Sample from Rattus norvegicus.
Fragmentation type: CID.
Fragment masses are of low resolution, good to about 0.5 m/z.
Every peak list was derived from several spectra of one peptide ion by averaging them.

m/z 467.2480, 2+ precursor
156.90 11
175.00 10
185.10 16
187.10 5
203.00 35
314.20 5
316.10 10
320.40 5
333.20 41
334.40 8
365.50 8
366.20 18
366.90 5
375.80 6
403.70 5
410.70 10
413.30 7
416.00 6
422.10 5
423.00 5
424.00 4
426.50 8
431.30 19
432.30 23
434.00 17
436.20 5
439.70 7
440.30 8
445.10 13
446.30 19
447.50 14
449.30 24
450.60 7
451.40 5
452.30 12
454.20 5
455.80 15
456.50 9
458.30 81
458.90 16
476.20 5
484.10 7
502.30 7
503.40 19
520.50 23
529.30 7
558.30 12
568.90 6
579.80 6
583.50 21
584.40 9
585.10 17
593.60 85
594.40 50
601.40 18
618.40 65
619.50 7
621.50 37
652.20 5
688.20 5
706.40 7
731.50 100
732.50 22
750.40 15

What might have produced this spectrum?
  SDLDAVSVK (0.99)

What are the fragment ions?
- b2-18, 185.10
- b2, 203.00
- b3, 316.10
- y3, 333.20
- b4-18, 413.30
- b4, 431.30
- y4, 432.30
- prec-18^2, 458.30
- b5, 502.30
- y5, 503.40
- b6 or y6-17, 601.40
- y6, 618.40
- y6 M+1, 619.50
- y7, 731.50
- y7 M+1, 732.50

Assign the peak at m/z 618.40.
The peak at m/z 618.40 belongs to y6, i.e. the last 6 residues (DAVSVK), charge 1+.

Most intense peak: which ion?
Identity of m/z 731.50: y7 - the last 7 residues (LDAVSVK), charge 1+.